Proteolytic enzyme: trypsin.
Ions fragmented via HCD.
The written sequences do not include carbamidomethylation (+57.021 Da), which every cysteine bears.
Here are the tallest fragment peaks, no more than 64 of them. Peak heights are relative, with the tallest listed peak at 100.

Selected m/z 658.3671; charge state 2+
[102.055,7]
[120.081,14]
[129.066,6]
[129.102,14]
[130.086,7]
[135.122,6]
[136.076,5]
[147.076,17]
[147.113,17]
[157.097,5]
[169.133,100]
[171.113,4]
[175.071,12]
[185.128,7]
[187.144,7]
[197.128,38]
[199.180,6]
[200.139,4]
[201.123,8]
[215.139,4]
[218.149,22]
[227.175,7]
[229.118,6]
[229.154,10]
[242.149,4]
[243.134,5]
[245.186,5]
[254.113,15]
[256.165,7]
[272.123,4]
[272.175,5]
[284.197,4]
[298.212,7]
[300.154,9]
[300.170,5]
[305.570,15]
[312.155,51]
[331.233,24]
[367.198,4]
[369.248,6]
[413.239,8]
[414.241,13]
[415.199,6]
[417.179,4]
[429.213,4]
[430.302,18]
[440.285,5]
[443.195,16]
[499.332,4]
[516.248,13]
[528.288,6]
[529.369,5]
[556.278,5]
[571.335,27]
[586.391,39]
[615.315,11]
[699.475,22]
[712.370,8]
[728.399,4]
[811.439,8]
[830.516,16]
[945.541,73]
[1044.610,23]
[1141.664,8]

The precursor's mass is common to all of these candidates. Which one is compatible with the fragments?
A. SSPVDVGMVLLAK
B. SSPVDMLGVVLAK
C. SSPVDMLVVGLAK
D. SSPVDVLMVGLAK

Selected: B, SSPVDMLGVVLAK. Matched b and y ions per candidate: 10 for A, 14 for B, 12 for C and 10 for D.

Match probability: 99%
Identified fragments:
  169.133 int PV-CO
  945.541 y9+
  312.155 int PVD
  586.391 y6+
  197.128 int PV
  571.335 y11++
  331.233 y3+
  1044.610 y10+
  218.149 y2+
  699.475 y7+
  430.302 y4+
  147.113 y1+
  147.076 a2+
  443.195 int PVDM
  830.516 y8+
  254.113 b3-H2O+
  129.102 y1-H2O+
  175.071 b2+
  201.123 y2-NH3+
  1141.664 y11+
  256.165 int GVV
  185.128 int LA
  130.086 y1-NH3+
  369.248 int LGVV
  556.278 int PVDML
  529.369 y5+
  157.097 int GV
  200.139 y2-H2O+
  417.179 int DMLG
  284.197 int VLA
  272.123 b3+
  171.113 int LG